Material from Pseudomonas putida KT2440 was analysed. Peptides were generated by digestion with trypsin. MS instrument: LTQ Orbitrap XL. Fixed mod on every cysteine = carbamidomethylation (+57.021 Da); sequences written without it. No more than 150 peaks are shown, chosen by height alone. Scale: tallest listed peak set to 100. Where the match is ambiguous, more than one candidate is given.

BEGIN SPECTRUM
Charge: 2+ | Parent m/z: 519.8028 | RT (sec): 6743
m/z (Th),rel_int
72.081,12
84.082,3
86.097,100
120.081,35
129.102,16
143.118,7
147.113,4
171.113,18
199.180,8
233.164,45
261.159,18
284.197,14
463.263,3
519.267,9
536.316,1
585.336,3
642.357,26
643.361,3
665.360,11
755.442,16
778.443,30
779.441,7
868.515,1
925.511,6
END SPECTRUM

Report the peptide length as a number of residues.
Peptide length = 8 residues.

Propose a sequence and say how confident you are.
LFIENFKK
Certainty: secure, 99%
Lower-ranked matches: none found

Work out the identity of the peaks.
84.082 is immonium K-17, 86.097 is immonium L/I, 120.081 is immonium F, 129.102 is y1-18, 147.113 is y1, 233.164 is a2, 261.159 is b2, 463.263 is y7(2+), 536.316 is y4, 665.360 is y5, 778.443 is y6, 779.441 is y6 M+1, 925.511 is y7

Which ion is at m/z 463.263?
Peak at m/z 463.263, assigned y7(2+): the last 7 residues (FIENFKK), charge 2+.

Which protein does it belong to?
Phosphoenolpyruvate carboxykinase (ATP) (pckA, A5VX32), residues 492 to 499.

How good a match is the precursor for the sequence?
+0.1 ppm, based on a calculated m/z of 519.8028.

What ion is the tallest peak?
mz=86.097; ion=immonium L/I; description=the immonium ion of leucine or isoleucine